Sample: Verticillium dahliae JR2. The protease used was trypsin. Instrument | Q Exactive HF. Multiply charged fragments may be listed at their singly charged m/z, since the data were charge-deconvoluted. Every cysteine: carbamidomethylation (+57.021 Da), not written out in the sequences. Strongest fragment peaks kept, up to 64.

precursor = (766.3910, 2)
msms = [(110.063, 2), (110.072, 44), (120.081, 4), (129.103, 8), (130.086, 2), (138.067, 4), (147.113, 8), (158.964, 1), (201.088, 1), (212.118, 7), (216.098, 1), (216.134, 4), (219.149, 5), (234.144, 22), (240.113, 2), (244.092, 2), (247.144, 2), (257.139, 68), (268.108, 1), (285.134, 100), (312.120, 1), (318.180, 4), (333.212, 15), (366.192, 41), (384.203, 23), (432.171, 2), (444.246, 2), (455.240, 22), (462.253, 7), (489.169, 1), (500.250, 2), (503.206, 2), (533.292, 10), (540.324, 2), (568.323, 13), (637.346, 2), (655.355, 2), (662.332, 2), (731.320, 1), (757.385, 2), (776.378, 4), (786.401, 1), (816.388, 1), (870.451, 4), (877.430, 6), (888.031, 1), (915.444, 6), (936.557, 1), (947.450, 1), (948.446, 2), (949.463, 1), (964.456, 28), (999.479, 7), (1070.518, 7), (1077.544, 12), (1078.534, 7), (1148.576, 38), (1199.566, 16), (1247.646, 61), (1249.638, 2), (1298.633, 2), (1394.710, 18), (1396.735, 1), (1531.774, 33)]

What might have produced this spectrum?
{"HFVALSTNEAEVSK": 0.99}

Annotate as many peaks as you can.
110.072  immonium H
120.081  immonium F
129.103  y1-H2O
130.086  y1-NH3
147.113  y1
201.088  int(EA)
216.098  int(TN)
216.134  y2-H2O
219.149  int(FV-CO)
234.144  y2
244.092  int(NE)
247.144  int(FV)
257.139  a2
285.134  b2
318.180  int(FVA)
333.212  y3
366.192  b3-H2O
384.203  b3
432.171  int(STNE)
444.246  y4-H2O
455.240  b4
462.253  y4
500.250  b9++
533.292  y5
540.324  a5
568.323  b5
637.346  b6-H2O
655.355  b6
662.332  y6
757.385  precursor-H2O++
776.378  y7
870.451  b8
877.430  y8
964.456  y9
999.479  b9
1070.518  b10
1077.544  y10
1148.576  y11
1199.566  b11
1247.646  y12
1298.633  b12
1394.710  y13
1531.774  precursor

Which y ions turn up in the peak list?
y1, y2, y3, y4, y5, y6, y7, y8, y9, y10, y11, y12 and y13.